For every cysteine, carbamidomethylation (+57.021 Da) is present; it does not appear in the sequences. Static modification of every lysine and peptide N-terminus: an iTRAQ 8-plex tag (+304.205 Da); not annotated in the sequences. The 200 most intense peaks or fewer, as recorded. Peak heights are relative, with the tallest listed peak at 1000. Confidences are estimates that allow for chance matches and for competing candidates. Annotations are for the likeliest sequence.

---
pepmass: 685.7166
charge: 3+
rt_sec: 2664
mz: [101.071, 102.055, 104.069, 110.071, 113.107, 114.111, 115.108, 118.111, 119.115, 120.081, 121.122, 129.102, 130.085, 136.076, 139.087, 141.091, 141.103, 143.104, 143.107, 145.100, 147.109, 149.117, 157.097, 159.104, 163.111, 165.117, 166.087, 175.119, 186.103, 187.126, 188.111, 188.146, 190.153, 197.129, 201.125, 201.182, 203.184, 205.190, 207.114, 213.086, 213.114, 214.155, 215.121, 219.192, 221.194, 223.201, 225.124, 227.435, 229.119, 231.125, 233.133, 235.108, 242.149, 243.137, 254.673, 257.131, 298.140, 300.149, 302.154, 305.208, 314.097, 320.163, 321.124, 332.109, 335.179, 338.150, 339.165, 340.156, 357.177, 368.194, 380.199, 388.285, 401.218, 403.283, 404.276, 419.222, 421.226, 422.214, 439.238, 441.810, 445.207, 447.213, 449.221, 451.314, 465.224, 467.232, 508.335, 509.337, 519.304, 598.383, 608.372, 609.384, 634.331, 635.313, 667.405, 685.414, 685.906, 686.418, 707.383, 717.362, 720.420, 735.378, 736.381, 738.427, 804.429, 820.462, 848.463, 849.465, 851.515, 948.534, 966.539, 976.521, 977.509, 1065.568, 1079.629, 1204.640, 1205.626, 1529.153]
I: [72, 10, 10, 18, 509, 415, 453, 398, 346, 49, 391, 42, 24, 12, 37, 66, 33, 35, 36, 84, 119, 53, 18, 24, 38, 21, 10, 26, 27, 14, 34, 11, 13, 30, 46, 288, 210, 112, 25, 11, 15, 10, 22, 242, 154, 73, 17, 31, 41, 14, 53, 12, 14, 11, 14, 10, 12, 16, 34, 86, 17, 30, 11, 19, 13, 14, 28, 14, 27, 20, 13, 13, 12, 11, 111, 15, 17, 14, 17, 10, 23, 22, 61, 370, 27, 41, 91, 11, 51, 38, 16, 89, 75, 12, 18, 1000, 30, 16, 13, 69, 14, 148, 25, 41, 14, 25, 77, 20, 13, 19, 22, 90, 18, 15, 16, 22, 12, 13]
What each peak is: 101.071: imm Q, 102.055: imm E, 113.107: tag reporter, 114.111: tag reporter, 115.108: tag reporter, 118.111: tag reporter, 119.115: tag reporter, 121.122: tag reporter, 254.673: y2^2+, 314.097: N(deam)DT-H2O internal, 332.109: N(deam)DT internal, 357.177: QID internal, 404.276: b1, 451.314: y1, 508.335: y2, 509.337: y2 M+1, 519.304: b2, 609.384: y3, 634.331: b3, 707.383: a4, 717.362: b4-H2O, 720.420: y4-H2O, 735.378: b4, 736.381: b4 M+1, 738.427: y4, 848.463: b5, 849.465: b5 M+1, 851.515: y5, 948.534: y6-H2O, 966.539: y6, 976.521: b6, 1079.629: y7, 1204.640: b8
Ranked matches:
#1 VN(deam)DTIQIDLETGK (prob. 0.99)
Modified residues: deamidation on N2
Formula: C75[13C]14H151N21[15N]2O31
Calculated monoisotopic mass: 2054.1357 Da
Error: -3.7 ppm
Order not shown by the fragments: none

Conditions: Origin (species): Capra hircus. Experimental condition: strain: Anhui white goat; material: ovary; itraq mix: prepubertal and pubertal ovaries. The peptides result from digestion with trypsin. MS instrument: Q Exactive HF.